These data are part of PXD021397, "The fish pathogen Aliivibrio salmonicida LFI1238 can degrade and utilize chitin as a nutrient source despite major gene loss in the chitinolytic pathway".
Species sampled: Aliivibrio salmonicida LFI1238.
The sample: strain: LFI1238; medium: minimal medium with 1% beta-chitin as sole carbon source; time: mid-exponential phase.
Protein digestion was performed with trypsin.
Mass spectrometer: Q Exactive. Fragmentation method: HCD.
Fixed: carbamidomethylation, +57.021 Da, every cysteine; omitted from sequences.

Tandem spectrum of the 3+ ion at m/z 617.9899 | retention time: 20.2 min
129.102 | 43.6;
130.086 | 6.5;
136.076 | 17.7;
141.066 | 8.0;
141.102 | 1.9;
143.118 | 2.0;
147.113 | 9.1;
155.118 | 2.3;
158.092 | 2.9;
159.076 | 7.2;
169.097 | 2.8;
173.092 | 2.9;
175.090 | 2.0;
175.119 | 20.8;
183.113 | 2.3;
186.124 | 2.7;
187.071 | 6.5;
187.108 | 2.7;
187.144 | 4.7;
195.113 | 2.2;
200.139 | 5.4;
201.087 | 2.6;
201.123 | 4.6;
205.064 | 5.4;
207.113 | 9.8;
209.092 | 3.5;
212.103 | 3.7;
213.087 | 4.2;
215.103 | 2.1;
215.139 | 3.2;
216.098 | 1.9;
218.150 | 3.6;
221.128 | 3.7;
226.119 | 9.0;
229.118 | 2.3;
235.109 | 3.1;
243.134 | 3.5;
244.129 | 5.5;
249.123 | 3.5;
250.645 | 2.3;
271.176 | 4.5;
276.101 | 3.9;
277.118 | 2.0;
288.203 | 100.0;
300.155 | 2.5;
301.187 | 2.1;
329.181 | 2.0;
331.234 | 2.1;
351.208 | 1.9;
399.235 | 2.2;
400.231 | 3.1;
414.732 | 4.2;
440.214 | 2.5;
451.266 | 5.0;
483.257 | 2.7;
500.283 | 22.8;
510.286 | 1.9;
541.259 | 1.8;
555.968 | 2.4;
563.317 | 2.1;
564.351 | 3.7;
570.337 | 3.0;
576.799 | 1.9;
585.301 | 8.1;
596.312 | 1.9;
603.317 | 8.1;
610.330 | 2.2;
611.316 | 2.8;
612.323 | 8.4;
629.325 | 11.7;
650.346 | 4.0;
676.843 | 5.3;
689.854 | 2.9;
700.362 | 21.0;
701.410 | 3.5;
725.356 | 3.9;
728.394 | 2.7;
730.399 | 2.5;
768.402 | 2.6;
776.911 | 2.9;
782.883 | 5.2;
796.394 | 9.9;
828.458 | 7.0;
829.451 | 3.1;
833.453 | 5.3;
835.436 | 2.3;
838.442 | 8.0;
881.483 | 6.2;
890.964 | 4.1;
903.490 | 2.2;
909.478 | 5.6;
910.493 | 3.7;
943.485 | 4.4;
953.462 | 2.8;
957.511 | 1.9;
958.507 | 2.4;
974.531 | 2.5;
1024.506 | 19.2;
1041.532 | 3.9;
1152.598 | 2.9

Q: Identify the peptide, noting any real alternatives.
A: ADLERPNIDKAEPDLR [99%]

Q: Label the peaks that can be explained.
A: y1-NH3 at 158.09, a2 at 159.08, internal AE-CO at 173.09, y1 at 175.12, b2 at 187.07, internal KA at 200.14, internal AE at 201.09, internal DL-CO at 201.12, internal PN at 212.10, internal PD at 213.09, internal LE-CO at 215.14, internal DL at 229.12, internal LE at 243.13, internal DK at 244.13, y4^2 at 250.65, y2-NH3 at 271.18, y2 at 288.20, b3 at 300.16, internal KAE at 329.18, internal LER at 399.24, y7^2 at 414.73, internal PNID at 440.21, y4-NH3 at 483.26, y4 at 500.28, y14^3 at 555.97, b10^2 at 576.80, b5 at 585.30, b11-H2O^2 at 603.32, y5-H2O at 611.32, b11^2 at 612.32, y5 at 629.33, b12^2 at 676.84, y6 at 700.36, a7 at 768.40, y13^2 at 776.91, b14^2 at 782.88, b7 at 796.39, y7 at 828.46, y14^2 at 833.45, a8 at 881.48, y15^2 at 890.96, b8 at 909.48, y8 at 943.49, b9 at 1024.51, b10 at 1152.60